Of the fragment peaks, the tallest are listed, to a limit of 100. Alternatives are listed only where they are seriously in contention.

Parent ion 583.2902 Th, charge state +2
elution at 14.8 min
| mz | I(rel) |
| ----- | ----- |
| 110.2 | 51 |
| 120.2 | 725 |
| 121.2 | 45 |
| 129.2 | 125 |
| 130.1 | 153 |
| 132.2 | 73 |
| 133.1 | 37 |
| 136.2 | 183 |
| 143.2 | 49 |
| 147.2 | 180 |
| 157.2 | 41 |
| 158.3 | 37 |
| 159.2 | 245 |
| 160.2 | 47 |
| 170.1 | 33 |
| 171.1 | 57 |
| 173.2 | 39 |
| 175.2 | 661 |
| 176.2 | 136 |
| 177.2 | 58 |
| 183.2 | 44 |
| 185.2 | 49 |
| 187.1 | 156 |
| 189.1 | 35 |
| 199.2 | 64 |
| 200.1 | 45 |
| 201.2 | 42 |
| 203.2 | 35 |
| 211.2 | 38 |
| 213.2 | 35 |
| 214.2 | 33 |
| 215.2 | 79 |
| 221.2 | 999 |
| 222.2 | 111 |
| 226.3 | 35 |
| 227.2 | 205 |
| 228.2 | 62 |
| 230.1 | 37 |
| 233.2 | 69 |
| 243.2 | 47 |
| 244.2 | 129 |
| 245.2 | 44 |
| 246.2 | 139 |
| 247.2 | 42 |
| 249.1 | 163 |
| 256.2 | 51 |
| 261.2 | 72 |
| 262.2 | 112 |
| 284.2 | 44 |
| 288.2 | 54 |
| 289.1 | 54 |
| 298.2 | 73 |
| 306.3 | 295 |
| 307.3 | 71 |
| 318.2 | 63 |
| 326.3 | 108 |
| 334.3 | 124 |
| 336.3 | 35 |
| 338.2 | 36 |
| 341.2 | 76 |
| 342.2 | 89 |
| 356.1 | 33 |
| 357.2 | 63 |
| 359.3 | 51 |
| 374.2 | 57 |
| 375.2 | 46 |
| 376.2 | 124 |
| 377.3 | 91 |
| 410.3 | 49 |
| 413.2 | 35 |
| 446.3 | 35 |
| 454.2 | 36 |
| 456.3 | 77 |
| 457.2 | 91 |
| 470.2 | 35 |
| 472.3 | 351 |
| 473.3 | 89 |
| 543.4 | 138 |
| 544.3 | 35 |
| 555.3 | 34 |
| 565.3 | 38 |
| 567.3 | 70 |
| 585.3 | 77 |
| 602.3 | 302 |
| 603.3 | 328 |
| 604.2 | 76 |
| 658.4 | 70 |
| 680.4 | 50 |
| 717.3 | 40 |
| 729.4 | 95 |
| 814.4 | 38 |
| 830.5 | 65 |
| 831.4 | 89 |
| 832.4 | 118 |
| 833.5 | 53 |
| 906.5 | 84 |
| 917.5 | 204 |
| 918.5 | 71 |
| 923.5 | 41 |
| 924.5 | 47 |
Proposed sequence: TFSTADAPEVK (confidence 0.99)
Monoisotopic mass: 1164.5663 Da; Precursor mass error: -0.4 ppm; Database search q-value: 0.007; Protein: PC4 and SFRS1-interacting protein (552332, A0A7M7RBI0); Species: Apis mellifera; Neutral mass: 1164.566 Da
Ion assignments: y(1) +K 147.2 | y(2) +V 246.2 | y(4) +PE 472.3 | y(5) +A 543.4 | y(6) +D 658.4 | y(7) +A 729.4 | y(8) +T 830.5 | y(9) +S 917.5 | b(2) +TF 249.1 | b(3) +S 336.3 | y(1)-H2O 129.2 | y(1)-NH3 130.1 | b(3)-H2O 318.2 | a(2) 221.2 | imm F 120.2 | y(4) isotope 473.3 | y(5) isotope 544.3 | y(9) isotope 918.5

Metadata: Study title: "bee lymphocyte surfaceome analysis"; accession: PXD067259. Sample: Apis mellifera. Experimental condition: material: hemocytes; extract: cell-surface tryptic shaving peptides. The protease here was trypsin. How were the spectra acquired? On Orbitrap Exploris 240, using HCD. Fragment masses are of low resolution, good to about 0.5 m/z.